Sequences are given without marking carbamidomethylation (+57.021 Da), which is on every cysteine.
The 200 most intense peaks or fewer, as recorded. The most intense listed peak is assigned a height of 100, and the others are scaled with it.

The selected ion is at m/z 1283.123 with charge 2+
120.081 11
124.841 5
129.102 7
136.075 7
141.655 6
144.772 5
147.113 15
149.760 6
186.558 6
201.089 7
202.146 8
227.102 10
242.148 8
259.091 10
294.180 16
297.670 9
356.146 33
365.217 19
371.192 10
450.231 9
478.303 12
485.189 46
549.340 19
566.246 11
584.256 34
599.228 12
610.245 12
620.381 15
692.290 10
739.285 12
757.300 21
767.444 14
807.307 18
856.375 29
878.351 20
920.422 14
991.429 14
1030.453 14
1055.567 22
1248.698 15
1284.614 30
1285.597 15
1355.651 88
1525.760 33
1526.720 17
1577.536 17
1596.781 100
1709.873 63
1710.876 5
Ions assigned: {"147.113": "y1 +K", "294.180": "y2 +F", "365.217": "y3 +A", "478.303": "y4 +L", "549.340": "y5 +A", "620.381": "y6 +A", "767.444": "y7 +F", "1355.651": "y13", "1525.760": "y14 +K(ac)", "1596.781": "y15 +A", "1709.873": "y16 +I", "757.300": "b7", "856.375": "b8 +V", "129.102": "y1-H2O", "610.245": "b6-H2O", "739.285": "b7-H2O", "201.089": "int AE", "227.102": "int PE", "242.148": "int AK(ac)", "259.091": "int EE", "356.146": "int PEE", "485.189": "int PEEE", "584.256": "int PEEEV", "120.081": "immonium F", "1710.876": "y16 13C"}
Proposed sequence: ASNPEEEVIAK(ac)ADDSAEFAALAFK
Posterior probability: 90%
Also possible: nothing close
Modifications: acetylation on K11
Chemical formula: C113H173N27O41
Calculated monoisotopic mass: 2564.2282 Da
Bonds covered: 12 of 23
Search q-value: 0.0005
Observed mass: 2564.231 Da
Order not shown by the fragments: A1-E7, A12-E17

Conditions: Sampled organism(s): Staphylococcus aureus. Peptides were generated by digestion with trypsin. Which instrument? Orbitrap Fusion Lumos.